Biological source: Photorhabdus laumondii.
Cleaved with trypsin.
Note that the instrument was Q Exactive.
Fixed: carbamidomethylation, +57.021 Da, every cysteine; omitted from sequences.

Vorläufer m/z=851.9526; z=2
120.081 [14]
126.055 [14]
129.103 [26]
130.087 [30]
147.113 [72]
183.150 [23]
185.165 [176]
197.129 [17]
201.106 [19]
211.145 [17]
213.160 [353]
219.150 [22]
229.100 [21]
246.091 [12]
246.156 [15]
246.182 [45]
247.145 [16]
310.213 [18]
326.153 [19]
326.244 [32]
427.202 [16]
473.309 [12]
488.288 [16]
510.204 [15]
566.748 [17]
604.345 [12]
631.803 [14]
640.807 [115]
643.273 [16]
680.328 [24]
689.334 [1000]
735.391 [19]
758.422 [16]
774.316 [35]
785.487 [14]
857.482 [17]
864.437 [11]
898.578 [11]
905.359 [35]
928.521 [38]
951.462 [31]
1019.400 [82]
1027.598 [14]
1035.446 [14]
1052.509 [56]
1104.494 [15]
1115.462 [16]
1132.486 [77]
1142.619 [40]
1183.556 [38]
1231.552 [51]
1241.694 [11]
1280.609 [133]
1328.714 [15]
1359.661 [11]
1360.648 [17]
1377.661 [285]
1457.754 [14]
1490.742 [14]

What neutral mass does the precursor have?
Neutral mass: 1701.891 Da; formula: (m/z − 1.00728) × 2.

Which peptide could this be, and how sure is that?
- VIIPPMTSEMMNLVK (confidence 0.99)

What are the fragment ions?
y(1)-18 (129.103), y(1)-17 (130.087), y(1) (147.113), int. IP-28 (183.150), a(2) (185.165), int. PM-28 (201.106), int. IP (211.145), b(2) (213.160), int. PM (229.100), int. MN (246.091), y(2) (246.182), int. PPM (326.153), b(3) (326.244), int. PPMT (427.202), y(4) (473.309), y(5) (604.345), y(11)-18^2 (631.803), y(11)^2 (640.807), int. PPMTSE (643.273), y(12)-18^2 (680.328), y(12)^2 (689.334), y(6) (735.391), y(7) (864.437), y(8) (951.462), y(9) (1052.509), y(10) (1183.556), y(11) (1280.609), y(12)-18 (1359.661), y(12)-18 13C (1360.648), y(12) (1377.661), y(13) (1490.742)
Probably mixed in: FVESVDVAVNLGIDAR, charge 2, m/z 852.45; its peaks: y(2) (246.156), b(2) (247.145), y(7) (758.422), y(8) (857.482), y(9) (928.521), y(10) (1027.598), y(11) (1142.619), y(12) (1241.694), y(13) (1328.714), y(14) (1457.754)